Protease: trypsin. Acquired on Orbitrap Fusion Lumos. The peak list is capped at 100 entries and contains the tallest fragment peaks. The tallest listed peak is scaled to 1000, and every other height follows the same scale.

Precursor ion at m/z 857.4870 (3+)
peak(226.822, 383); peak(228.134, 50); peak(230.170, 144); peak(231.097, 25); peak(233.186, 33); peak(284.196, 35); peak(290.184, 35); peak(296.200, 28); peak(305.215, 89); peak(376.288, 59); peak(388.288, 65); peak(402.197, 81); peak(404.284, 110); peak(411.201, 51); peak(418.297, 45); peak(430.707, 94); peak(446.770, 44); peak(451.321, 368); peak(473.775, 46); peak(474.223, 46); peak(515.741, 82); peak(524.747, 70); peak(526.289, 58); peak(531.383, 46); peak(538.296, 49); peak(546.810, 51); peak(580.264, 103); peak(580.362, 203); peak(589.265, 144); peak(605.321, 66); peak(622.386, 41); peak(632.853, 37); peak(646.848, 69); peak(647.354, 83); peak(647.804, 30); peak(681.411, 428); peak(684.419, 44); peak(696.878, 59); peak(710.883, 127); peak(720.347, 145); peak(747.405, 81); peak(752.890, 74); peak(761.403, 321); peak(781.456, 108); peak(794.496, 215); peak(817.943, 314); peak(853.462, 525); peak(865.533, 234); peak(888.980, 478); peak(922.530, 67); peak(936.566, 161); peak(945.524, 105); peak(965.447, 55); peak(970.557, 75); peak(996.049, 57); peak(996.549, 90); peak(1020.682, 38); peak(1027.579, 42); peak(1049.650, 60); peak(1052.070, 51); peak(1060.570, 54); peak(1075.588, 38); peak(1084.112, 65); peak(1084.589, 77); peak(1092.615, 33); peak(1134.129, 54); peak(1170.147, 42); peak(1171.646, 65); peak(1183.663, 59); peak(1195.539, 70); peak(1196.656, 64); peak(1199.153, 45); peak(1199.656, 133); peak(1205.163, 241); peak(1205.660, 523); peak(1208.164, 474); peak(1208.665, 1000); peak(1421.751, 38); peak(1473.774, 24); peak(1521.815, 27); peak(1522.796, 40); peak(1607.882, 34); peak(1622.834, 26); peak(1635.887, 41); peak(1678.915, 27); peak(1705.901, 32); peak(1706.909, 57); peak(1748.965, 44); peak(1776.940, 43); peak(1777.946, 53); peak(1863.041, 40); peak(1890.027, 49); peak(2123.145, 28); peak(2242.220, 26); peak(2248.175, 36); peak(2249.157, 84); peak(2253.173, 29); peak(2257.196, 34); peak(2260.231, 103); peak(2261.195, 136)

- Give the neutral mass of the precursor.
  2569.439 Da, calculated as (m/z − 1.00728) × 3.

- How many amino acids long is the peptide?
  Residue count: 18.

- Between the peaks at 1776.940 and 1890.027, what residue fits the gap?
  Delta = 113.087; match: leucine or isoleucine (L/I) (residue mass 113.084).

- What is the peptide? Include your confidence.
  [+304.2071]-VFANRAEAEQTLAALTEK[+304.2071] (0.99)

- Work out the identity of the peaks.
  231.097 [internal-TE], 305.215 [whole tag], 376.288 [a1], 404.284 [b1], 446.770 [b5²⁺], 451.321 [y1], 473.775 [b6-NH3²⁺], 538.296 [b7-NH3²⁺], 546.810 [b7²⁺], 580.362 [y2], 622.386 [b3], 646.848 [b9²⁺], 647.354 [b9²⁺ 13C], 681.411 [y3], 710.883 [b10²⁺], 752.890 [b11-NH3²⁺], 761.403 [b11²⁺], 794.496 [y4], 817.943 [b12²⁺], 853.462 [b13²⁺], 865.533 [y5], 888.980 [b14²⁺], 936.566 [y6], 945.524 [b15²⁺], 996.049 [b16²⁺], 996.549 [b16²⁺ 13C], 1049.650 [y7], 1052.070 [b17-NH3²⁺], 1060.570 [b17²⁺], 1075.588 [b7-NH3], 1092.615 [b7], 1521.815 [b11], 1607.882 [y12], 1678.915 [y13], 1705.901 [b13], 1706.909 [b13 13C], 1748.965 [a14], 1776.940 [b14], 1777.946 [b14 13C], 1890.027 [b15]